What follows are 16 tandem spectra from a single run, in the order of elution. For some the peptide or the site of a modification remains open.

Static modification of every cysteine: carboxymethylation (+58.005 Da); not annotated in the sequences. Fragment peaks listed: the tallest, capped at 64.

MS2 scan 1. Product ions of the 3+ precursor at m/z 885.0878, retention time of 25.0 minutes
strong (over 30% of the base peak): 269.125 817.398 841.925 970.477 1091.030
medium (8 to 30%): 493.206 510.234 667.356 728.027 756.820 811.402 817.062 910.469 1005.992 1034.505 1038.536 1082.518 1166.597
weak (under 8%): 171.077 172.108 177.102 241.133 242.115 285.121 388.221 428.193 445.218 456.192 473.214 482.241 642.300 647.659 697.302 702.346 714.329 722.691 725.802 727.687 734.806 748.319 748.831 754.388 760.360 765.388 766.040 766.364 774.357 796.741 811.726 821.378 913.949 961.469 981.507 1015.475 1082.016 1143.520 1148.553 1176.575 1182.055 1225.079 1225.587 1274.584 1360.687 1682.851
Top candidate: GFPGNP[Oxidation]GAP[Oxidation]GSPGPAGHQGAVGSP[Oxidation]GPAGPR
Estimated probability: 65%
Alternatives: none
Peaks accounted for: 171.077 P[Oxidation]G internal | 177.102 a2 | 242.115 P[Oxidation]GA internal | 269.125 PGN internal | 285.121 GNP[Oxidation] internal | 445.218 a5 | 456.192 b5-17 | 473.214 b5 | 510.234 PGNP[Oxidation]GA internal | 667.356 y7 | 697.302 b8-17 | 714.329 b8 | 754.388 y8 | 811.402 y9 | 817.062 y28(3+) | 817.398 y28(3+) iso1 | 841.925 y19(2+) | 910.469 y10 | 913.949 y21(2+) | 961.469 y22-18(2+) | 970.477 y22(2+) | 981.507 y11 | 1005.992 y23(2+) | 1034.505 y24(2+) | 1038.536 y12 | 1082.016 y25-18(2+) | 1082.518 y25-17(2+) | 1091.030 y25(2+) | 1166.597 y13 | 1176.575 y27(2+) | 1225.079 y28(2+) | 1225.587 y28(2+) iso1 | 1360.687 y15 | 1682.851 y19

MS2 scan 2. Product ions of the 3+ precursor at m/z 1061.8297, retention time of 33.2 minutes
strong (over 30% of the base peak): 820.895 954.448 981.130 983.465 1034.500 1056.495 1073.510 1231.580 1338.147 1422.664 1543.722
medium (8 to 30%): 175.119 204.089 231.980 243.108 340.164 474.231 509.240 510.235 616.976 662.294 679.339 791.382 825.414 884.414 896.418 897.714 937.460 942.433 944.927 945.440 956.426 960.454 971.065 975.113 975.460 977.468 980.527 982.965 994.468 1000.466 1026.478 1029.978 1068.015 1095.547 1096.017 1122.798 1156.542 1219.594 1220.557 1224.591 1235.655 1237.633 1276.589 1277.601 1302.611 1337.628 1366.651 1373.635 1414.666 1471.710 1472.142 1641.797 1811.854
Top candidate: GGAGPP[Oxidation]GPEGGKGP[Oxidation]AGPP[Oxidation]GPP[Oxidation]GAAGTP[Oxidation]GLQGMP[Oxidation]GER
Estimated probability: 25%
Alternatives: GGAGPP[Oxidation]GP[Oxidation]EGGKGPAGPP[Oxidation]GPP[Oxidation]GAAGTP[Oxidation]GLQGMP[Oxidation]GER, 5%
The peaks do not settle the modification site.
Peaks accounted for, assuming the first: 175.119 y1 | 243.108 b4 | 340.164 b5 | 474.231 y4 | 509.240 b13-18(2+) | 510.235 b7 | 662.294 y6 | 820.895 b20(2+) | 942.433 y9-18 | 945.440 y20-18(2+) | 954.448 y20(2+) | 960.454 y9 | 982.965 y21(2+) | 983.465 y21(2+) iso1 | 1056.495 y10-17 | 1073.510 y10 | 1156.542 y11-18 | 1219.594 b15 | 1224.591 y27(2+) | 1231.580 y12 | 1276.589 b16 | 1277.601 b16 iso1 | 1302.611 y13 | 1337.628 y29(2+) | 1373.635 b17 | 1422.664 y31(2+) | 1543.722 b19

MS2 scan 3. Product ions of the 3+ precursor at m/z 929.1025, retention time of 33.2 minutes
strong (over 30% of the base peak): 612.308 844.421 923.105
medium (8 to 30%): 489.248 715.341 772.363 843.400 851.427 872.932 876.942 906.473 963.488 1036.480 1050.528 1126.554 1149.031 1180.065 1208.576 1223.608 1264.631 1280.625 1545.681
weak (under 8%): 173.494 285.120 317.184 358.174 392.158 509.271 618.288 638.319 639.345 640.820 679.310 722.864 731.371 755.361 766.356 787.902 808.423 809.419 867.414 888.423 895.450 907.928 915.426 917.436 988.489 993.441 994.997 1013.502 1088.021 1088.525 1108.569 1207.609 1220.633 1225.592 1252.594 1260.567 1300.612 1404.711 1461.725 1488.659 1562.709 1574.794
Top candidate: QGPSGPSGERGPP[Oxidation]GPMGPP[Oxidation]GLAGPP[Oxidation]GESGR
Estimated probability: 65%
Alternatives: none
Peaks accounted for: 358.174 y7(2+) | 509.271 PP[Oxidation]GLAG internal | 612.308 y13(2+) | 618.288 y6 | 640.820 y14(2+) | 679.310 b15-17(2+) | 715.341 y7 | 772.363 y8 | 843.400 y9 | 867.414 y28(3+) | 888.423 y19(2+) | 907.928 y20-18(2+) | 915.426 b20(2+) | 923.105 prec-18(3+) | 993.441 b11-17 | 994.997 y21(2+) | 1013.502 y11 | 1088.021 y23(2+) | 1088.525 y23(2+) iso1 | 1126.554 y12 | 1180.065 y25(2+) | 1208.576 y26(2+) | 1223.608 y13 | 1260.567 b14-17 | 1280.625 y14 | 1300.612 y28(2+) | 1488.659 b16-17 | 1545.681 b17-17 | 1562.709 b17

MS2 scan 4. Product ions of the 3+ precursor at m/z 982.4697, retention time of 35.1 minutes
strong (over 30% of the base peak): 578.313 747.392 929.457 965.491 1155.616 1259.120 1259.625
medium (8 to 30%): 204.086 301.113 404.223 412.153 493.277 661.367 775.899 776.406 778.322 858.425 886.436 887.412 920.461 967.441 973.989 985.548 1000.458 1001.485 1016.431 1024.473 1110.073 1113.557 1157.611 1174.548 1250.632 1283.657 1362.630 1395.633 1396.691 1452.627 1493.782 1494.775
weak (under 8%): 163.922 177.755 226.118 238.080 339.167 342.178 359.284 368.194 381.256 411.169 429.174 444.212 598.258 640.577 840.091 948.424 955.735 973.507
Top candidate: GDAGQP[Oxidation]GEKGSP[Oxidation]GPQGPP[Oxidation]GAP[Oxidation]GPGGISGITGAR
Estimated probability: 30%
Alternatives: none
Peaks accounted for: 226.118 PQ internal | 301.113 b4 | 339.167 PP[Oxidation]GA internal | 404.223 y4 | 411.169 b5-18 | 412.153 b5-17 | 429.174 b5 | 493.277 y11(2+) | 578.313 y13(2+) | 661.367 y7 | 747.392 y17(2+) | 775.899 y18(2+) | 776.406 y18(2+) iso1 | 973.507 y22(2+) | 985.548 y11 | 1155.616 y13 | 1259.120 y28(2+) | 1259.625 y28(2+) iso1 | 1283.657 y15 | 1395.633 b15 | 1396.691 y16 | 1452.627 b16 | 1493.782 y17 | 1494.775 y17 iso1

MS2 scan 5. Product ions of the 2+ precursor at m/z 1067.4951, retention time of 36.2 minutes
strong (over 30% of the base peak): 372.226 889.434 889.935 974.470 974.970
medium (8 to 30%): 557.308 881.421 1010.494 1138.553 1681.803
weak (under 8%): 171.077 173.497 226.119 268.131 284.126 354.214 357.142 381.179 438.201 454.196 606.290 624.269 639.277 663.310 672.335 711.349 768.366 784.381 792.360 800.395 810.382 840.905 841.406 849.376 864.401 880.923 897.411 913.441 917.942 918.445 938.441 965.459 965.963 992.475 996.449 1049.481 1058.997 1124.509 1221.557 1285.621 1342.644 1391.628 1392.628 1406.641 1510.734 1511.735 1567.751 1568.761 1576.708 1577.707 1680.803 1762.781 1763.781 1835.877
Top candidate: GEP[Oxidation]GPP[Oxidation]GPAGFAGPP[Oxidation]GADGQPGAK
Estimated probability: 75%
Alternatives: none
Peaks accounted for: 171.077 P[Oxidation]G internal | 226.119 QP internal | 268.131 P[Oxidation]GP internal | 354.214 y4-18 | 357.142 b4 | 372.226 y4 | 381.179 P[Oxidation]GPP[Oxidation] internal | 438.201 P[Oxidation]GPP[Oxidation]G internal | 454.196 b5 | 557.308 y6 | 624.269 b7 | 663.310 y15-17(2+) | 672.335 y7 | 784.381 y18(2+) | 792.360 b9 | 800.395 y9 | 840.905 y19(2+) | 841.406 y19(2+) iso1 | 849.376 b10 | 880.923 y20-17(2+) | 889.434 y20(2+) | 889.935 y20(2+) iso1 | 913.441 y10 | 917.942 y21(2+) | 918.445 y21(2+) iso1 | 965.459 y22-18(2+) | 965.963 y22-17(2+) | 974.470 y22(2+) | 974.970 y22(2+) iso1 | 992.475 y11-18 | 996.449 b11 | 1010.494 y11 | 1049.481 b12-18 | 1058.997 prec-17(2+) | 1124.509 b13 | 1138.553 y13 | 1221.557 b14 | 1285.621 y14 | 1342.644 y15 | 1391.628 b16 | 1392.628 b16 iso1 | 1510.734 y17 | 1511.735 y17 iso1 | 1567.751 y18 | 1568.761 y18 iso1 | 1577.707 b18 | 1680.803 y19 | 1681.803 y19 iso1 | 1762.781 b20 | 1763.781 b20 iso1

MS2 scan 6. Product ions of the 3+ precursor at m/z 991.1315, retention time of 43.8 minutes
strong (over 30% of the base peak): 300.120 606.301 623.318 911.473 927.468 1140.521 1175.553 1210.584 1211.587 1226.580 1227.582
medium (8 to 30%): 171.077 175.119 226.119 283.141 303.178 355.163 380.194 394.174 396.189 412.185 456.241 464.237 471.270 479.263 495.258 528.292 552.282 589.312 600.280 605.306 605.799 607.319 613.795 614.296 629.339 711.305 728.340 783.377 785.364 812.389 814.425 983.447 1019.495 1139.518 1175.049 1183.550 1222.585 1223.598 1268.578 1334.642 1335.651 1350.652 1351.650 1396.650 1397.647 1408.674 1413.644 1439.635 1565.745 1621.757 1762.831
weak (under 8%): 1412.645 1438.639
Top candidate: GPP[Oxidation]GAVGAP[Oxidation]GPQGFQGPAGEP[Oxidation]GEPGQTGPAGAR
Estimated probability: 20%
Alternatives: GPP[Oxidation]GAVGAP[Oxidation]GPQGFQGPAGEPGEP[Oxidation]GQTGPAGAR, 10%; GP[Oxidation]PGAVGAP[Oxidation]GPQGFQGPAGEP[Oxidation]GEPGQTGPAGAR, 5%
The peaks do not settle the modification site.
Peaks accounted for, assuming the first: 175.119 y1 | 226.119 GPA internal | 283.141 GPQ internal | 300.120 GEP[Oxidation] internal | 303.178 y3 | 355.163 PAGE internal | 396.189 b5 | 412.185 EPGQ internal | 456.241 y10(2+) | 471.270 y5 | 495.258 b6 | 528.292 y6 | 552.282 b7 | 600.280 P[Oxidation]GPQGF internal | 605.306 b8-18 | 605.799 y13(2+) | 606.301 y13(2+) iso1 | 623.318 b8 | 629.339 y7 | 814.425 y9 | 911.473 y10 | 1175.049 y25(2+) | 1210.584 y13 | 1211.587 y13 iso1 | 1222.585 b14 | 1223.598 b14 iso1 | 1350.652 b15 | 1351.650 b15 iso1 | 1396.650 y15 | 1397.647 y15 iso1 | 1621.757 y18

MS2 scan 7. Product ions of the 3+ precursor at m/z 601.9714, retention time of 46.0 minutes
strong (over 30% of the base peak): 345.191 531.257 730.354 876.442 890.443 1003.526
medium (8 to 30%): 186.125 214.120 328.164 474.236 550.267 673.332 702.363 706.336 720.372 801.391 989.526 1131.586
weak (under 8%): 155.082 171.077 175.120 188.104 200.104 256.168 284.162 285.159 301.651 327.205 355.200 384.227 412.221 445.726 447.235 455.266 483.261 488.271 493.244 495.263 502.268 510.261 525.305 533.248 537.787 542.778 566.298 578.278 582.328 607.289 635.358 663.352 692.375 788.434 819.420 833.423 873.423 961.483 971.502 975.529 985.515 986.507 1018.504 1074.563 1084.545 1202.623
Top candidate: GPP[Oxidation]GPQGLP[Oxidation]GLAGAAGEP[Oxidation]GR
Estimated probability: 60%
Alternatives: none
Peaks accounted for: 155.082 b2 | 171.077 P[Oxidation]G internal | 175.120 y1 | 200.104 AGA internal | 284.162 GLP[Oxidation] internal | 301.651 y6(2+) | 328.164 y3-17 | 345.191 y3 | 355.200 P[Oxidation]GLA internal | 412.221 QGLP[Oxidation] internal | 474.236 y4 | 483.261 P[Oxidation]GLAGA internal | 493.244 PP[Oxidation]GPQ internal | 531.257 y5 | 542.778 y12(2+) | 550.267 b6 | 566.298 P[Oxidation]GPQGL internal | 607.289 b7 | 673.332 y7 | 692.375 a8 | 702.363 b8-18 | 720.372 b8 | 730.354 y8 | 801.391 y9 | 833.423 b9 | 873.423 b10-17 | 890.443 b10 | 971.502 y11 | 975.529 a11 | 985.515 b11-18 | 986.507 b11-17 | 1003.526 b11 | 1074.563 b12 | 1084.545 y12 | 1131.586 b13 | 1202.623 b14

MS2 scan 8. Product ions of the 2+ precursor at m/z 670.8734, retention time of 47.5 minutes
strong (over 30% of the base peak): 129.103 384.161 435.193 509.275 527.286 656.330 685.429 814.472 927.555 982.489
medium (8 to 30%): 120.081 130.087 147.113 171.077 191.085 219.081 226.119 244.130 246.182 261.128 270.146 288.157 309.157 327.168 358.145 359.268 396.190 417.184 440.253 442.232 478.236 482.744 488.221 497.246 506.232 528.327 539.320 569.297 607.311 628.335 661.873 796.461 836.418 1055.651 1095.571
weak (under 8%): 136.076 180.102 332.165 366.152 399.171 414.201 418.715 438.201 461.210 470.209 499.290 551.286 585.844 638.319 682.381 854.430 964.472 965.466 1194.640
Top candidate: [Formyl]-AADKLEPTQIVK
Estimated probability: 75%
Alternatives: none
Peaks accounted for: 129.103 y1-18 | 130.087 y1-17 | 147.113 y1 | 171.077 b2 | 244.130 DK internal | 246.182 y2 | 309.157 PTQ-18 internal | 327.168 PTQ internal | 359.268 y3 | 396.190 b4-18 | 414.201 b4 | 418.715 b8-18(2+) | 440.253 PTQI internal | 482.744 b9-18(2+) | 499.290 a5 | 509.275 b5-18 | 527.286 b5 | 528.327 y9(2+) | 539.320 PTQIV internal | 585.844 y10(2+) | 628.335 a6 | 638.319 b6-18 | 656.330 b6 | 661.873 prec-18(2+) | 685.429 y6 | 796.461 y7-18 | 814.472 y7 | 836.418 b8-18 | 854.430 b8 | 927.555 y8 | 964.472 b9-18 | 965.466 b9-17 | 982.489 b9 | 1055.651 y9 | 1095.571 b10 | 1194.640 b11

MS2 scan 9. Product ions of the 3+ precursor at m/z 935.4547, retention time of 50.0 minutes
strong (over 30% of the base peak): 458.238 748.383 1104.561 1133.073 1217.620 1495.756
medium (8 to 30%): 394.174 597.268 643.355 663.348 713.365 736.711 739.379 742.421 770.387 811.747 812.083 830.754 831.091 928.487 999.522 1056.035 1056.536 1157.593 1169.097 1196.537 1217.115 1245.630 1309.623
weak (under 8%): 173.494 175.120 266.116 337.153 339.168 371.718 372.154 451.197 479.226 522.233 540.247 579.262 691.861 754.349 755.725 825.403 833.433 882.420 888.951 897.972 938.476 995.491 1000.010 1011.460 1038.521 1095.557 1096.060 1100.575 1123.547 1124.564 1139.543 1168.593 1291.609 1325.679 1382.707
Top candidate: GEQGPAGPP[Oxidation]GFQGLP[Oxidation]GPAGTAGEVGKPGER
Estimated probability: 70%
Alternatives: none
Peaks accounted for: 175.120 y1 | 339.168 AGPP[Oxidation] internal | 371.718 y7(2+) | 372.154 b4 | 451.197 b5-18 | 458.238 y4 | 522.233 b6-18 | 540.247 b6 | 579.262 b7-18 | 597.268 b7 | 643.355 y6 | 663.348 y14(2+) | 691.861 y15(2+) | 739.379 y16-18(2+) | 742.421 y7 | 748.383 y16(2+) | 830.754 y27(3+) | 831.091 y27(3+) iso1 | 833.433 y18(2+) | 888.951 y19-17(2+) | 928.487 y9 | 999.522 y10 | 1011.460 b11 | 1056.035 y22(2+) | 1056.536 y22(2+) iso1 | 1095.557 y23-18(2+) | 1096.060 y23-18(2+) iso1 | 1100.575 y11 | 1104.561 y23(2+) | 1124.564 y24-17(2+) | 1133.073 y24(2+) | 1157.593 y12 | 1168.593 y25(2+) | 1169.097 y25(2+) iso1 | 1196.537 b13 | 1217.115 y26(2+) | 1217.620 y26(2+) iso1 | 1245.630 y27(2+) | 1291.609 b14-18 | 1309.623 b14 | 1325.679 y14 | 1382.707 y15 | 1495.756 y16

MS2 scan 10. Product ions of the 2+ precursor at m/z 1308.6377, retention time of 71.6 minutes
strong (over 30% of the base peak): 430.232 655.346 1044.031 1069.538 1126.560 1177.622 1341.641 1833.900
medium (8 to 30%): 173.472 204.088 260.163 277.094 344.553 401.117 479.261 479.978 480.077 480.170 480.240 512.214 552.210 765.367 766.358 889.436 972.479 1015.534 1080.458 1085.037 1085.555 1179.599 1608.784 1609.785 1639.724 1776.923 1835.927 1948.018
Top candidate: GNDGSVGPVGPAGPIGSAGPP[Oxidation]GFPGAP[Oxidation]GP[Oxidation]K
Estimated probability: 35%
Alternatives: none
Peaks accounted for: 260.163 y2 | 430.232 y4 | 479.261 PVGPAG internal | 512.214 b6-18 | 655.346 y7 | 765.367 b9-18 | 972.479 y10 | 1015.534 y23(2+) | 1044.031 y24(2+) | 1069.538 y11 | 1085.037 y25-17(2+) | 1126.560 y12 | 1341.641 y15 | 1608.784 y18 | 1609.785 y18 iso1 | 1776.923 y20 | 1833.900 y21

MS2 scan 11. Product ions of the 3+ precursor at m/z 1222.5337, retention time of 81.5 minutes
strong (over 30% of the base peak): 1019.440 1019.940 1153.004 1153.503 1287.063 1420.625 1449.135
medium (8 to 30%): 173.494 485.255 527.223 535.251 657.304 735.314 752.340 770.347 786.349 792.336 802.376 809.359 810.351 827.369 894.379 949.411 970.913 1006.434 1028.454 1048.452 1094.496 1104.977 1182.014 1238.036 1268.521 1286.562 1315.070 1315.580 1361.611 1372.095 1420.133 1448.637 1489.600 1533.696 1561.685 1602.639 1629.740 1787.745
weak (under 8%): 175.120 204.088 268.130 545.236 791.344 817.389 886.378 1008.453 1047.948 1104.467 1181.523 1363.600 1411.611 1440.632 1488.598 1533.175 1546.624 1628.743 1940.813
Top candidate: GSQGSQGPAGPP[Oxidation]GPP[Oxidation]GPP[Oxidation]GPPGPSGGGYDFGYEGDFYR
Estimated probability: 55%
Alternatives: GSQGSQGPAGP[Oxidation]PGPP[Oxidation]GPP[Oxidation]GPPGPSGGGYDFGYEGDFYR, 20%
The peaks do not settle the modification site.
Peaks accounted for, assuming the first: 175.120 y1 | 268.130 GPP[Oxidation] internal | 485.255 y3 | 527.223 b6-18 | 535.251 PP[Oxidation]GPP[Oxidation]G internal | 545.236 b6 | 657.304 y5 | 752.340 b9-18 | 770.347 b9 | 786.349 y6 | 809.359 b10-18 | 810.351 b10-17 | 827.369 b10 | 949.411 y7 | 970.913 y18(2+) | 1006.434 y8 | 1019.440 y19(2+) | 1019.940 y19(2+) iso1 | 1047.948 y20(2+) | 1048.452 y20(2+) iso1 | 1094.496 b13 | 1104.467 y21(2+) | 1104.977 y21(2+) iso1 | 1153.004 y22(2+) | 1153.503 y9 | 1181.523 y23(2+) | 1238.036 y24(2+) | 1268.521 y10 | 1286.562 y25(2+) | 1287.063 y25(2+) iso1 | 1315.070 y26(2+) | 1315.580 y26(2+) iso1 | 1361.611 b16 | 1411.611 y28-17(2+) | 1420.133 y28(2+) | 1420.625 y28(2+) iso1 | 1448.637 y29(2+) | 1488.598 y12 | 1489.600 y12 iso1 | 1602.639 y14 | 1628.743 b19 | 1629.740 b19 iso1 | 1940.813 y18

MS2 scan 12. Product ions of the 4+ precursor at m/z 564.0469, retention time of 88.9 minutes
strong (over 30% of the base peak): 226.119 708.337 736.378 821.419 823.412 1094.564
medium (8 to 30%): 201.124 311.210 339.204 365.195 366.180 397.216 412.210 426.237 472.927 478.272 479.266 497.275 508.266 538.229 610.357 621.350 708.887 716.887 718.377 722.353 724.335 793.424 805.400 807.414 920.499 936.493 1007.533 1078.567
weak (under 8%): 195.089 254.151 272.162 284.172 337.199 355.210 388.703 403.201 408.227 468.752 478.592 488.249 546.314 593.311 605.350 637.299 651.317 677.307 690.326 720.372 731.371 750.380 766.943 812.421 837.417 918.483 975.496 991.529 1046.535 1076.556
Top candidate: AVGHLDDLPGALSALSDLH[Oxidation]AHK
Estimated probability: 90%
Alternatives: none
Chemical formula: C98H157N29O32
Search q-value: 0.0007
Peaks accounted for: 195.089 GH internal | 201.124 LS internal | 226.119 PGA internal | 254.151 ALS-18 internal | 272.162 ALS internal | 284.172 y2 | 337.199 y3-18 | 339.204 LPGA internal | 355.210 y3 | 365.195 b4 | 366.180 HLD internal | 403.201 y7-18(2+) | 412.210 y7(2+) | 426.237 PGALS internal | 468.752 y8(2+) | 488.249 b10(2+) | 497.275 PGALSA internal | 508.266 y4 | 593.311 b6 | 621.350 y5 | 690.326 b7-18 | 708.337 b7 | 716.887 y14(2+) | 736.378 y6 | 793.424 a8 | 805.400 y7-18 | 821.419 b8 | 823.412 y7 | 936.493 y8 | 975.496 b10 | 1007.533 y9 | 1046.535 b11 | 1076.556 y10-18 | 1094.564 y10

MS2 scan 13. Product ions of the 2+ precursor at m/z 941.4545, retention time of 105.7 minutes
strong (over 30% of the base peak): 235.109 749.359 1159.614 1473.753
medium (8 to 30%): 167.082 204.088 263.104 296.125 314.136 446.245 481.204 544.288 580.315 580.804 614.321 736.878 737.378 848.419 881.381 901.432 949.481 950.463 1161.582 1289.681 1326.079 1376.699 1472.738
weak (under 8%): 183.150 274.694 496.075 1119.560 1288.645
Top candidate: DFFPSEPLTVTW[Oxidation]SPSR
Estimated probability: 30%
Alternatives: DFFPSEPLTVTWSP[Oxidation]SR, 5%
The peaks do not settle the modification site.
Peaks accounted for, assuming the first: 235.109 a2 | 263.104 b2 | 296.125 PSE-18 internal | 314.136 PSE internal | 580.315 y10(2+) | 736.878 y13(2+) | 737.378 y13(2+) iso1 | 749.359 y6 | 848.419 y7 | 949.481 y8 | 1159.614 y10 | 1288.645 y11 | 1472.738 y13

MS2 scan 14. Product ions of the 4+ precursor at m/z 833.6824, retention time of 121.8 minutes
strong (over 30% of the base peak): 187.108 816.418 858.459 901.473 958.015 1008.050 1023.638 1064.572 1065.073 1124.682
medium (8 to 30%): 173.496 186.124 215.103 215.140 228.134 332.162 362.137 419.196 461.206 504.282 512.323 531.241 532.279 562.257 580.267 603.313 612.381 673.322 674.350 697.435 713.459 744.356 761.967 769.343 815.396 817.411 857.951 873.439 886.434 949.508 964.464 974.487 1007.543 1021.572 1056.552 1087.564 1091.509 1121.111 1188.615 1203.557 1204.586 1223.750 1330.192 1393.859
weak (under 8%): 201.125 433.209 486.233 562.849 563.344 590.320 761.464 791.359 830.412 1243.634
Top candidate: DVFGLAASSDQLNVISCQGLVTP[Oxidation]GRP[Oxidation]GISLVK
Estimated probability: 30%
Alternatives: none
Peaks accounted for: 187.108 a2 | 215.103 b2 | 215.140 y4-17(2+) | 362.137 ISC internal | 419.196 b4 | 461.206 VISC internal | 504.282 a5 | 532.279 b5 | 603.313 b6 | 674.350 b7 | 830.412 b9-18 | 857.951 y16(2+) | 858.459 y16(2+) iso1 | 901.473 y17(2+) | 949.508 y18-17(2+) | 958.015 y18(2+) | 1007.543 y19(2+) | 1008.050 y19(2+) iso1 | 1064.572 y20(2+) | 1065.073 y20(2+) iso1 | 1091.509 b11 | 1121.111 y21(2+) | 1204.586 b12

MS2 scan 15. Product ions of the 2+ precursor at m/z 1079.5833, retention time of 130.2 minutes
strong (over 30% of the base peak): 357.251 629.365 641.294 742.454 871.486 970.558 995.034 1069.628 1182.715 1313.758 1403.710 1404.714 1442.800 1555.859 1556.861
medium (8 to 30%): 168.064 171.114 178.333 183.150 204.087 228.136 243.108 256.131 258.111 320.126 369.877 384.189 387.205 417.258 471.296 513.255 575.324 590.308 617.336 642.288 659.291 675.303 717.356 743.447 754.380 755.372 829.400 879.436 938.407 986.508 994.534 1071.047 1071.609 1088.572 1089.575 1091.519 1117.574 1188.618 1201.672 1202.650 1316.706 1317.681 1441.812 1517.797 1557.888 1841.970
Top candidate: AVFN[Deamidated]GLNQMIVVELGTNPLK
Estimated probability: 95%
Alternatives: none
Chemical formula: C97H160N24O29S
Peaks accounted for: 171.114 b2 | 228.136 LN internal | 243.108 NQ internal | 320.126 FN[Deamidated]G internal | 357.251 y3 | 471.296 y4 | 629.365 y6 | 717.356 b7 | 742.454 y7 | 871.486 y8 | 970.558 y9 | 994.534 y18(2+) | 995.034 y18(2+) iso1 | 1069.628 y10 | 1182.715 y11 | 1188.618 b11 | 1313.758 y12 | 1441.812 y13 | 1555.859 y14 | 1556.861 y14 iso1

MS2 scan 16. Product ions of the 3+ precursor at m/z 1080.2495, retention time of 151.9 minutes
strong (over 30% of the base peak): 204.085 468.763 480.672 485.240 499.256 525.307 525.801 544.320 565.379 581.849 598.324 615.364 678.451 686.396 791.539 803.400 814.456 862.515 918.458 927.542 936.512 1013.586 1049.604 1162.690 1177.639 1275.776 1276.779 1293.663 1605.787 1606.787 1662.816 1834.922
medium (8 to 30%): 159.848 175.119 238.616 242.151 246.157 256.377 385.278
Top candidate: unknown

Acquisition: The sample was prepared from Sus scrofa. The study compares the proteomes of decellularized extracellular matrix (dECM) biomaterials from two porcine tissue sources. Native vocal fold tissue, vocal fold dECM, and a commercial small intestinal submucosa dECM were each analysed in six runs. Sample details: material: vocal fold; treatment: decellularized. Cleavage enzyme: trypsin. These spectra were measured on Orbitrap Fusion.